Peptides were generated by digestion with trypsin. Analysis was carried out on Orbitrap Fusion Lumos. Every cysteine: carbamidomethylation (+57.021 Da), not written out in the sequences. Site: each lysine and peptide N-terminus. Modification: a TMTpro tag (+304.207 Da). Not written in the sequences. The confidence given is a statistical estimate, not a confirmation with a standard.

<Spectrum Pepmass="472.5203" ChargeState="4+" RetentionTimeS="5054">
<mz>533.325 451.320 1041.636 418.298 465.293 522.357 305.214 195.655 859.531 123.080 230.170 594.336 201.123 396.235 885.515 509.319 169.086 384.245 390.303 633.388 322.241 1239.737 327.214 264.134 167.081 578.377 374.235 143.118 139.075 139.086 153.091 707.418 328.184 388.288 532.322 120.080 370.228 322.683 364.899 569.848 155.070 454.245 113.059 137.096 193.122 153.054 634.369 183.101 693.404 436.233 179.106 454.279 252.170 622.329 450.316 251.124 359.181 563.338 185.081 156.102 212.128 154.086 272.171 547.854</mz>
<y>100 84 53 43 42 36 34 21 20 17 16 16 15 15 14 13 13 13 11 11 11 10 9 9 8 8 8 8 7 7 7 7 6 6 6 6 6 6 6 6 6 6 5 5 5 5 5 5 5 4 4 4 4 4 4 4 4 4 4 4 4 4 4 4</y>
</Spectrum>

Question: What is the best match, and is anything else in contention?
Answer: IDIGRLS[+79.9663]PEAK 99%

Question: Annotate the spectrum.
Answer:
  305.214 cleaved tag
  327.214 IGR internal
  390.303 a1
  418.298 b1
  451.320 y1
  522.357 y2
  533.325 b2
  569.848 b8-H3PO4^2
  633.388 y3-H2O
  634.369 y3-NH3
  859.531 b5
  1041.636 b7-H3PO4

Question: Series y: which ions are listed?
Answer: y1 and y2.